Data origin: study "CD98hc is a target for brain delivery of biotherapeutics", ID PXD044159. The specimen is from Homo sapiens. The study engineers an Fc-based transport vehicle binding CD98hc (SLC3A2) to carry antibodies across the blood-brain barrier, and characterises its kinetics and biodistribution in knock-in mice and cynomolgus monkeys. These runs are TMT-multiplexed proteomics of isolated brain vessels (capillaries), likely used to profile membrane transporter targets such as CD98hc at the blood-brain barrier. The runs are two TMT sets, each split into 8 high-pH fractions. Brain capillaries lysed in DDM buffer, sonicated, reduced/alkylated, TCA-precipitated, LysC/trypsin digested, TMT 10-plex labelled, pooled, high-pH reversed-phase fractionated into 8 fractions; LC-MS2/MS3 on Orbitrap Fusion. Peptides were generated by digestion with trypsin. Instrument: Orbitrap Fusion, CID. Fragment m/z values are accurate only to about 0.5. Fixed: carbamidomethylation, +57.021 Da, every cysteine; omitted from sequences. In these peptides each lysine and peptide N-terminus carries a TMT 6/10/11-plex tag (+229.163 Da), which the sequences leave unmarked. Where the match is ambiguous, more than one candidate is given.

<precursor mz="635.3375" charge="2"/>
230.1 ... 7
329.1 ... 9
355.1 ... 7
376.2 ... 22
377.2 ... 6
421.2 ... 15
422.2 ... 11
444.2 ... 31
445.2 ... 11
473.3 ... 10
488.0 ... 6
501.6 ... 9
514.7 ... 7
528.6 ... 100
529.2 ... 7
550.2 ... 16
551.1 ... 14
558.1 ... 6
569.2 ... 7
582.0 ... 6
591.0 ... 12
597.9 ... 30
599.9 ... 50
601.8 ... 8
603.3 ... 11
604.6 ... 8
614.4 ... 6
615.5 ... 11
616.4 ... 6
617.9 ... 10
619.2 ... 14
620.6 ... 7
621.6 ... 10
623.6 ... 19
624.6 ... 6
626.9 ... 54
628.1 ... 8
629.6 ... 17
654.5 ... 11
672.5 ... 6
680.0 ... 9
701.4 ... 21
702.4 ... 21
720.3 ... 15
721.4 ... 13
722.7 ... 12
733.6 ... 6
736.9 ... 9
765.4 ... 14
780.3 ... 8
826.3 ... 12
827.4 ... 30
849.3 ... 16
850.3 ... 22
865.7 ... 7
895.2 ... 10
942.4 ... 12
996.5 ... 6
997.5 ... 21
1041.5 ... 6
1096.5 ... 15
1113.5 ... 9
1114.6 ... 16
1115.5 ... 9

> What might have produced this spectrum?
VDFEEFVR
How sure: very high, 98%

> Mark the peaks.
329.1,b1
421.2,y3
444.2,b2
445.2,b2 M+1
550.2,y4
720.3,b4
826.3,y6
849.3,b5
996.5,b6